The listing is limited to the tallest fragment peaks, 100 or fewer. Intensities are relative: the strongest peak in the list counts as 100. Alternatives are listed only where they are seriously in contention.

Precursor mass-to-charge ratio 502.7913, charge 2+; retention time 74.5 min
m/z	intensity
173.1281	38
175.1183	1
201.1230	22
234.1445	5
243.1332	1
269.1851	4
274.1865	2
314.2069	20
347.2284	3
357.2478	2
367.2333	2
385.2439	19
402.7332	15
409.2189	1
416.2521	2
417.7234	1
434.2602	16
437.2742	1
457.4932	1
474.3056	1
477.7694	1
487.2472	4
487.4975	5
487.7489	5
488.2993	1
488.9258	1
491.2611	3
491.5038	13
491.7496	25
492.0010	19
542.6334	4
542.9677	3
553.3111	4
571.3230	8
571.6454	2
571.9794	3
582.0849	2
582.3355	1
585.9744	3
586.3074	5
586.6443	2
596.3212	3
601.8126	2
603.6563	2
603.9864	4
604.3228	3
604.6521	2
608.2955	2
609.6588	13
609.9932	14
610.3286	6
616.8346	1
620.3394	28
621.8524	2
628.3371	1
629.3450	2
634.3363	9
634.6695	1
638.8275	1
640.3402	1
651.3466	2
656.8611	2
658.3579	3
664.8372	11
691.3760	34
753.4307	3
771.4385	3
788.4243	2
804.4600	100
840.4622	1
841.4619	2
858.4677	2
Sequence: SILAWSISK, almost certain
Modifications: none
Theoretical neutral mass: 1003.5702 Da
Precursor error: -2.2 ppm
Explained intensity: 62%
Bond coverage: 7 of 8
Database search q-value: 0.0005
Order not fixed by the main ion series: S1-I2
Interpreted peaks: a2 at 173.1281; b2 at 201.1230; y2 at 234.1445; b3 at 314.2069; y3 at 347.2284; a4 at 357.2478; b4-H2O at 367.2333; b4 at 385.2439; y7²⁺ at 402.7332; y4-H2O at 416.2521; y4 at 434.2602; b5-H2O at 553.3111; b5 at 571.3230; y5 at 620.3394; b6-H2O at 640.3402; b6 at 658.3579; y6 at 691.3760; b7-H2O at 753.4307; b7 at 771.4385; y7 at 804.4600; b8-H2O at 840.4622; b8 at 858.4677

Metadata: Recorded for this sample: organism: acid mine drainage microbial community; material: biofilm; time: time point 0; setting: laboratory bioreactor, 40 °C, aerobic. Digestion of the proteins employed trypsin. For these measurements the instrument was LTQ Orbitrap Velos and fragmentation was done by CID.